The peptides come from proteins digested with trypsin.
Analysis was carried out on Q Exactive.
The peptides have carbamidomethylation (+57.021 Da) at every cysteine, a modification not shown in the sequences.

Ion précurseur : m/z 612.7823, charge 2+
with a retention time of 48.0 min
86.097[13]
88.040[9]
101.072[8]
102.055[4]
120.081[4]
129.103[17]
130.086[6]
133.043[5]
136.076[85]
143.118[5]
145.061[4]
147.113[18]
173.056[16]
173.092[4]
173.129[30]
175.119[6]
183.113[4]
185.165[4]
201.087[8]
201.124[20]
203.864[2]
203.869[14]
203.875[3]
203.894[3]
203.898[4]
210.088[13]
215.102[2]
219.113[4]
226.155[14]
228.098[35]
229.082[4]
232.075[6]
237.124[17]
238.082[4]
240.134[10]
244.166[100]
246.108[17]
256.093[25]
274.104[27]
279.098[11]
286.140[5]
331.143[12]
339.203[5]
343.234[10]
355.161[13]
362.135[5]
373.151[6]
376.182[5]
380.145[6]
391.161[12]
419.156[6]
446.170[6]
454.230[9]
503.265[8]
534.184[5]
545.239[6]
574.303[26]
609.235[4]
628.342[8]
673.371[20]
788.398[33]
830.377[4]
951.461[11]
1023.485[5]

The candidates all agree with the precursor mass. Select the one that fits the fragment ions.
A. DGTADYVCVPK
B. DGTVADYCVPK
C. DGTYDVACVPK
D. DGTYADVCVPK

C, which is DGTYDVACVPK. Matched b and y ions: 7 for A, 7 for B, 10 for C and 8 for D.

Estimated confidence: 99%
Assigned peaks: {"147.113": "y1+", "244.166": "y2+", "343.234": "y3+", "503.265": "y4+", "574.303": "y5+", "673.371": "y6+", "788.398": "y7+", "951.461": "y8+", "173.056": "b2+", "274.104": "b3+", "129.103": "y1-H2O+", "130.086": "y1-NH3+", "226.155": "y2-H2O+", "256.093": "b3-H2O+", "419.156": "b4-H2O+", "534.184": "b5-H2O+", "88.040": "a1+", "145.061": "a2+", "246.108": "a3+", "215.102": "internal DV", "232.075": "internal AC", "279.098": "internal YD", "286.140": "internal DVA", "331.143": "internal VAC", "362.135": "internal TYD-H2O", "380.145": "internal TYD", "446.170": "internal DVAC", "133.043": "immonium C(cam)", "136.076": "immonium Y"}